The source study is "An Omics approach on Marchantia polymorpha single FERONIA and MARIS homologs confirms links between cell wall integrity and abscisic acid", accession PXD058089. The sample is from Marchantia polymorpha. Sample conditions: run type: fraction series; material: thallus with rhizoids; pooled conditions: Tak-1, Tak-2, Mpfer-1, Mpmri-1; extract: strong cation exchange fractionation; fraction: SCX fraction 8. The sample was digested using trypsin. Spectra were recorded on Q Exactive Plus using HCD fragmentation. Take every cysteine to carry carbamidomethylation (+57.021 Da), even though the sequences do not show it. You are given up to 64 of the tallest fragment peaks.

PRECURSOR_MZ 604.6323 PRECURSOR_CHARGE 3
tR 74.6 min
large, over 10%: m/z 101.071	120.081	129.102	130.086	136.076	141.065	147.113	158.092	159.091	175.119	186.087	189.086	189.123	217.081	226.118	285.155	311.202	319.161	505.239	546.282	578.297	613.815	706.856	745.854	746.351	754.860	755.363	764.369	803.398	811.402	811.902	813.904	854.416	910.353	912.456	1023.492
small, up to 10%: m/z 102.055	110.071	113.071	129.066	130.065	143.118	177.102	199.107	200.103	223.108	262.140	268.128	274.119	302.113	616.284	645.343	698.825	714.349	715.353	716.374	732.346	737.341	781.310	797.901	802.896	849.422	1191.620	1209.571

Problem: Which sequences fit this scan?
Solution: NAVDWASRPPNVWGDK
Confidence: 0.99
Close rivals: none

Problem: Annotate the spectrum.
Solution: 764.369 -> y13++; 158.092 -> a2+; 706.856 -> y12++; 186.087 -> b2+; 813.904 -> y14++; 613.815 -> y11++; 755.363 -> y13-H2O++; 285.155 -> b3+; 159.091 -> W immonium; 129.102 -> y1-H2O+; 578.297 -> y10++; 147.113 -> y1+; 912.456 -> y8+; 505.239 -> y4+; 319.161 -> y3+; 130.086 -> y1-NH3+; 268.128 -> b3-NH3+; 302.113 -> internal DW; 274.119 -> internal DW-CO; 262.140 -> y2+; 849.422 -> y15++